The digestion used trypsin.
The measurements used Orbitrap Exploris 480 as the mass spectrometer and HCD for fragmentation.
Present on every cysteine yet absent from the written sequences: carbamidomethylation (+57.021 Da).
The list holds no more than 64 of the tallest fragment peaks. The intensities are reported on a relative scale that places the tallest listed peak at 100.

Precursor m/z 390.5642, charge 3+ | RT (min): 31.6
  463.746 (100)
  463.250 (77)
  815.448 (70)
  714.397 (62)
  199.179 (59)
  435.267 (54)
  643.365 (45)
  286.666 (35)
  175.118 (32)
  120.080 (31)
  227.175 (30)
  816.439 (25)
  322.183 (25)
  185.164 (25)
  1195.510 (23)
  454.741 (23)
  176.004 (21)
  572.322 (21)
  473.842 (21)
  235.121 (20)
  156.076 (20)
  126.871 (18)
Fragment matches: y1 = 175.118, y2 = 322.183, y3 = 435.267, y4 = 572.322, y4^2+ = 286.666, y5 = 643.365, y6 = 714.397, y7 = 815.448, b2 = 227.175, y8-H2O^2+ = 463.250, y8-NH3^2+ = 463.746, a2 = 199.179, immonium F = 120.080
Interpretation: LLQTAAHLFR (confidence 0.99)
Modified residues: none
Chemical formula: C54H88N16O13
Theoretical neutral mass: 1168.6717 Da
Error: -0.8 ppm
Cleavages seen: 8 of 9
Stretches of unproven order: none